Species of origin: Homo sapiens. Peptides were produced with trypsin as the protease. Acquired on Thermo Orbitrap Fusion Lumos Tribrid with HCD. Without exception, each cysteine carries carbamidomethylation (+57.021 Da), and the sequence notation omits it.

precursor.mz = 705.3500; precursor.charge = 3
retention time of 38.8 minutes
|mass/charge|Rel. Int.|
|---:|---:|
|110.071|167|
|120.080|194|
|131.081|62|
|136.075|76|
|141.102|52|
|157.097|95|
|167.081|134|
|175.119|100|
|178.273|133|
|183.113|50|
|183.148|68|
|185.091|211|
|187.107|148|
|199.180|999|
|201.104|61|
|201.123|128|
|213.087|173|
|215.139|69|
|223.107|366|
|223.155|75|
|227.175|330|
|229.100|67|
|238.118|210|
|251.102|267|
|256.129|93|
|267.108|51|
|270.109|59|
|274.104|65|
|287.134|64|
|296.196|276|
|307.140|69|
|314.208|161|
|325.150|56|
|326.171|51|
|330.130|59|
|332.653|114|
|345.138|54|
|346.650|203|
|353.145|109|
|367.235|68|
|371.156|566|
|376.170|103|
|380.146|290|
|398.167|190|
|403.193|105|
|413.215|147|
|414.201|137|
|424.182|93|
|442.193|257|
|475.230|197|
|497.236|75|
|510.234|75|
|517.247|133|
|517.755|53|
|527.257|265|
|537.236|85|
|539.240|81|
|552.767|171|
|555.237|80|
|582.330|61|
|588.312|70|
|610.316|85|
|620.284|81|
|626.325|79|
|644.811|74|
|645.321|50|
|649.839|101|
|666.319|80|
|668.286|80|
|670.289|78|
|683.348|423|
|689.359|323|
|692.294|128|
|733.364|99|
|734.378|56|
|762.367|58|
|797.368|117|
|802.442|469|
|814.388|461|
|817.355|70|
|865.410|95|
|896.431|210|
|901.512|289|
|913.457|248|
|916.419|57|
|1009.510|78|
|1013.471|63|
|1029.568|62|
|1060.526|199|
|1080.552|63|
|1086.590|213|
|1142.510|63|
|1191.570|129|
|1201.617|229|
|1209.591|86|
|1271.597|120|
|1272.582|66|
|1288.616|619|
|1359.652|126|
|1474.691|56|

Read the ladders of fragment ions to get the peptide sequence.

The neutral mass is 2113.028 Da for the 3+ precursor at m/z 705.3500.

y series, reading in from the C-terminus, initial value water plus a proton (19.018):
y? 413.215: +394.197 = a stretch of undetermined residues
y? 527.257: +114.042 = N
y? 626.325: +99.068 = V
y? 683.348: +57.023 = G
y? 814.388: +131.040 = M
y? 913.457: +99.069 = V
y? 1060.526: +147.069 = F
y? 1191.570: +131.044 = M
y? 1288.616: +97.046 = P
y? 1359.652: +71.036 = A
y? 1474.691: +115.039 = D
Gap between the last y ion and the whole peptide (MH+): 639.34 = a stretch of undetermined residues

Reading the b ions from the N-terminus, with a proton (1.007) as the start:
b2 227.175: +226.168 = possibly L/I + L/I
b3 314.208: +87.033 = S

Joining the ladders at b 314.208 and y 1474.691: 326.14 = possibly Y + Y

What the steps support is [226.168 Da]S[326.14 Da]DAPMFVMGVN[394.197 Da]; they leave the rest open.

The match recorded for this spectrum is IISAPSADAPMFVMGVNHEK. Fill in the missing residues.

The gap of 226.168 is II, calculated 226.168.
The gap of 326.14 is APSA, calculated 326.159.
The gap of 394.197 is HEK, calculated 394.196.
The peptide's calculated mass is 2113.034 Da.

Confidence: 99%
Peaks accounted for: 413.22 y3, 527.26 y4, 626.33 y5, 683.35 y6, 814.39 y7, 913.46 y8, 1060.53 y9, 1191.57 y10, 1288.62 y11, 644.81 y11(2+), 1359.65 y12, 1474.69 y13, 865.41 y16(2+), 227.18 b2, 314.21 b3, 510.23 y4-NH3, 666.32 y6-NH3, 797.37 y7-NH3, 896.43 y8-NH3, 1271.60 y11-NH3, 296.20 b3-H2O, 367.24 b4-H2O, 199.18 a2, 238.12 SAP-H2O internal, 256.13 SAP internal, 274.10 SAD internal, 345.14 SADA internal, 371.16 PSAD internal, 376.17 PMF internal, 442.19 PSADA internal, 110.07 imm(H), 120.08 imm(F)